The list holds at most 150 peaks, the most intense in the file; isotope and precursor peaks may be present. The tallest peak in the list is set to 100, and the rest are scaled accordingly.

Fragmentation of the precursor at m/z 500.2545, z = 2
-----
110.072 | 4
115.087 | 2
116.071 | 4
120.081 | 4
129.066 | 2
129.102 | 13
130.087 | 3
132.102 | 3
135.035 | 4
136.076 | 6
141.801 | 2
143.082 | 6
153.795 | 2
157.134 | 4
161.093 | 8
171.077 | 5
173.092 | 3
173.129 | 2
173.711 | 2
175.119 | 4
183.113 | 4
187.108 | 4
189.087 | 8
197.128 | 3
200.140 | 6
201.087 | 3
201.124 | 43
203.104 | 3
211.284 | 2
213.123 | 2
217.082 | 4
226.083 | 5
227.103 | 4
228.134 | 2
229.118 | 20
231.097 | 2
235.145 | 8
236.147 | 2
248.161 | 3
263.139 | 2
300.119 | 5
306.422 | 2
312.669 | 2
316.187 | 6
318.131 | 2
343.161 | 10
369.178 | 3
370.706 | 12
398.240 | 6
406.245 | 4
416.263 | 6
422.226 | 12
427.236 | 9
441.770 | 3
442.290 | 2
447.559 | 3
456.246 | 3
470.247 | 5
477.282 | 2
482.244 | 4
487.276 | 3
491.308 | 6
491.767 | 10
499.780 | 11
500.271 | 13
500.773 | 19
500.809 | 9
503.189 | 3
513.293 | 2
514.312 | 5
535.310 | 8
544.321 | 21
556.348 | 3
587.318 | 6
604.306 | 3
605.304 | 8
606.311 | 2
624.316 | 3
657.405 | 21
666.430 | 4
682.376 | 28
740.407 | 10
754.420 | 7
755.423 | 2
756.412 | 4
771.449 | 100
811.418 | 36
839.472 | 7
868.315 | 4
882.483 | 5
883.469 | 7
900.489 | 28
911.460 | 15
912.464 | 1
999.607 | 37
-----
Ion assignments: y2 +TK 248.161, y4 +SS 422.226, y5 +I 535.310, y6 +F 682.376, y7 +E 811.418, b2 +ST 189.087, b3 +E 318.131, y1-H2O 129.102, y1-NH3 130.087, y4-NH3++ 203.104, b2-H2O 171.077, b3-H2O 300.119, a2 161.093, immonium F 120.081
Peptide: STEFISSTK
Confidence in the match: 99%
Modifications: none; Monoisotopic mass: 998.4920 Da; Backbone bonds with an ion: 5 of 8; Source protein: Serpin B5 (SERPINB5, P36952); Organism: Homo sapiens; Neutral mass: 998.494 Da; Stretches of unproven order: S1-T2, T8-K9
Further peaks fit a co-eluting peptide: VENIQRVAA, 2+, precursor 500.28. Ions: b2 229.118, b3 343.161, y4 416.263, b4 456.246, y5 544.321, y6 657.405, b6 740.407, y7 771.449, b7 839.472, y8 900.489

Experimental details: Origin (species): Homo sapiens. Sample conditions: material: primary tumor tissue (colon); clinical group: colorectal adenocarcinoma; extract: HLA class I peptides (W6/32 immunoprecipitation). The samples were not digested with a protease. Acquisition was done on Orbitrap Ascend.